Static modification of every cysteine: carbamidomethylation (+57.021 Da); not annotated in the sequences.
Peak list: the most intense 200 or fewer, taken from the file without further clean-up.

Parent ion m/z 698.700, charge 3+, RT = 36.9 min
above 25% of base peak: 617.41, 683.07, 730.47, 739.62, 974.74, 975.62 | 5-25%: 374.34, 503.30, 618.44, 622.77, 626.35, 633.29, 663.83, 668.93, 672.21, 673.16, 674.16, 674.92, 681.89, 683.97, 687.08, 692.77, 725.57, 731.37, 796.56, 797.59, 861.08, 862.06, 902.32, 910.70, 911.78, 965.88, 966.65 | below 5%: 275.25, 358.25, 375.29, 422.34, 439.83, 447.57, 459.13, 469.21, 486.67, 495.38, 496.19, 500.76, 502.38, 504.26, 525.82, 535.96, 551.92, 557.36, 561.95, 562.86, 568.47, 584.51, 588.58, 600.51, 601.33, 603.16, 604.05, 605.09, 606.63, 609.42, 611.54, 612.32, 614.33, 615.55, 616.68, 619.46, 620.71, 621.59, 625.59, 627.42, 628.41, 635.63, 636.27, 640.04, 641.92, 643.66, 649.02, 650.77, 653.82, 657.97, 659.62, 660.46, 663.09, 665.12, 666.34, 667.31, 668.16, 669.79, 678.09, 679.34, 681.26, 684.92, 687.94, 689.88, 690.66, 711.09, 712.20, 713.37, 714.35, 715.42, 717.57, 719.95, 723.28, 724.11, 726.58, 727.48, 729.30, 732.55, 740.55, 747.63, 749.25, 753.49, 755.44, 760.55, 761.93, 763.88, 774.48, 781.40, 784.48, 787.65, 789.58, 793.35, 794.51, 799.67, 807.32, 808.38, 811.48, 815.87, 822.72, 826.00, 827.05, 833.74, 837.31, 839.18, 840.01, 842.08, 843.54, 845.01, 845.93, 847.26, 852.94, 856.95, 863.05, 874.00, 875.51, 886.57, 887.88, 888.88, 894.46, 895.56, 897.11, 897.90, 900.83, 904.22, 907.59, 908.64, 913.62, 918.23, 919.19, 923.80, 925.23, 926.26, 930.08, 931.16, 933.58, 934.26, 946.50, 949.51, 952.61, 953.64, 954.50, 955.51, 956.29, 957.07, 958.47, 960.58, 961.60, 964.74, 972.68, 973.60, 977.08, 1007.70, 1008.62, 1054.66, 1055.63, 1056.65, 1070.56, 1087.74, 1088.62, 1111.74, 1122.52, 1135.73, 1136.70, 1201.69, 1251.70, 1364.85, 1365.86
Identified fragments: [(275.25, "y2 +QK"), (374.34, "y3 +V"), (503.30, "y4 +E"), (617.41, "y5 +N"), (730.47, "y6 +I"), (843.54, "y7 +I"), (1087.74, "y9 +DE"), (793.35, "b6"), (1007.70, "b8 +TL"), (1251.70, "b10 +DE"), (626.35, "b10^2"), (683.07, "b11^2 +I"), (739.62, "b12^2 +I"), (796.56, "b13^2 +N"), (861.08, "b14^2 +E"), (910.70, "b15^2 +V"), (974.74, "b16^2 +Q"), (965.88, "b16-18^2 or b16-17^2"), (375.29, "y3+i"), (618.44, "y5+i"), (731.37, "y6+i"), (794.51, "b6+i"), (1088.62, "y9+i")]
Peptide call: REFFNVTLDEIINEVQK - secure
Modifications: none; Calculated mass: 2093.0793 Da; Source protein: Bacteriophage T5 Orf172 DNA-binding domain-containing protein (B2M23_11170, A0AAC9QV25); Residues: 410-426; Organism: Eubacterium limosum; Residues the ladder does not order: R1-V6, T7-L8, D9-E10

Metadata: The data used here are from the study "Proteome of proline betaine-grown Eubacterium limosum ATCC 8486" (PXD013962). In terms of species, the sample is from Eubacterium limosum. Recorded for this sample: strain: ATCC 8486; material: cells; medium: defined medium with 50 mM proline betaine; treatment: growth substrate proline betaine. The protease here was trypsin. Spectrometer: Orbitrap Fusion. Fragment masses are of low resolution, good to about 0.5 m/z.